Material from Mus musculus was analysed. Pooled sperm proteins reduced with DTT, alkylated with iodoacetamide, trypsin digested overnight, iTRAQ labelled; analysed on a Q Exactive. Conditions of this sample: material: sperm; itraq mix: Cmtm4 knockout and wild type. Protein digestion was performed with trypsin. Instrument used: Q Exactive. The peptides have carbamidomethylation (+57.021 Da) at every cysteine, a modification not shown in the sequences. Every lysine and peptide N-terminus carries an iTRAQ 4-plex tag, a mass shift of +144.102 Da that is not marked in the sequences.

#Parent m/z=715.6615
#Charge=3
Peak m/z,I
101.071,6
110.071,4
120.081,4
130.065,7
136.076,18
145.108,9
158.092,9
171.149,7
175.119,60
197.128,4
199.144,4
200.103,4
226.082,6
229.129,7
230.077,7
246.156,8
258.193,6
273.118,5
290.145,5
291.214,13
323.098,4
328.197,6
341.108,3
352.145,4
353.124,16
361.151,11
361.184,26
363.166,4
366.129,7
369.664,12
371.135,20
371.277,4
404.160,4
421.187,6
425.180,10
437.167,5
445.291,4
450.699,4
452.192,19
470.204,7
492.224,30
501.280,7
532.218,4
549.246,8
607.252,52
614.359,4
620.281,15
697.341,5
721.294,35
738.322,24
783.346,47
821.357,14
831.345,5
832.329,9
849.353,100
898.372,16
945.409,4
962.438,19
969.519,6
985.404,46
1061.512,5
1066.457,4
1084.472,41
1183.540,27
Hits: {"TDMDNQIVVSDYAQMDR": "99%"}
Mods: only the fixed ones; Monoisotopic mass: 2143.9636 Da; Mass error: -0.4 ppm; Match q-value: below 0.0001; Source protein: T-complex protein 1 subunit delta (Cct4, P80315); Taxon: Mus musculus; Residues the ladder does not order: none
Fragment assignments: y1 +R at 175.119, y2 +D at 290.145, y3 +M at 421.187, y4 +Q at 549.246, y5 +A at 620.281, y6 +Y at 783.346, y7 +D at 898.372, y8 +S at 985.404, y9 +V at 1084.472, y10 +V at 1183.540, b1 +T at 246.156, b2 +D at 361.184, b3 +M at 492.224, b4 +D at 607.252, b5 +N at 721.294, b6 +Q at 849.353, b7 +I at 962.438, b8 +V at 1061.512, y1-NH3 at 158.092, y2-NH3 at 273.118, y3-NH3 at 404.160, y4-NH3 at 532.218, y9-H2O at 1066.457, b6-H2O at 831.345, b6-NH3 at 832.329, b7-NH3 at 945.409, a6 at 821.357, int VV-CO at 171.149, int VV at 199.144, int AQ at 200.103, int DN at 230.077, int YAQ at 363.166, int SDY at 366.129, int SDYA at 437.167, imm. Q at 101.071, imm. Y at 136.076, tag ion at 145.108